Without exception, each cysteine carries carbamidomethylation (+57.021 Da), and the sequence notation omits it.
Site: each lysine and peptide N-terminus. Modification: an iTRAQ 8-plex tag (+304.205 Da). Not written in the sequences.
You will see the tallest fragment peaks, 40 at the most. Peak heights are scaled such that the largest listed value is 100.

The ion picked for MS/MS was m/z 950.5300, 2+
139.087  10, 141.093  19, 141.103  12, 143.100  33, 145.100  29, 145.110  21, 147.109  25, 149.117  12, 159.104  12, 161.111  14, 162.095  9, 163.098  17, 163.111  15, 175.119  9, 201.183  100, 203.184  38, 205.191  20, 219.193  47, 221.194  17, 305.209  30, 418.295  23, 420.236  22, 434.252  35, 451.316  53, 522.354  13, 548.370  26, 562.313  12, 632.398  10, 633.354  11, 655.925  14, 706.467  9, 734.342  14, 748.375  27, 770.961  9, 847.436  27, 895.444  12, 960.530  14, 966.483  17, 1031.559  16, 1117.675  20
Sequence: EQADFAVEALAK (99%)
Modified residues: only the fixed ones; Molecular formula: C71[13C]14H138N20[15N]2O26; Monoisotopic mass: 1899.0563 Da; Share of listed intensity explained: 21%; Bonds covered: 9 of 11; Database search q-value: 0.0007; Residues the ladder does not order: V7-E8, A9-L10
Fragment ions:
* 434.252 = b1
* 451.316 = y1
* 522.354 = y2
* 562.313 = b2
* 633.354 = b3
* 706.467 = y4
* 748.375 = b4
* 895.444 = b5
* 966.483 = b6

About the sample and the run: The specimen is from Homo sapiens. The sample: material: uterosacral ligament connective tissue. enzyme=trypsin. Run on Q Exactive.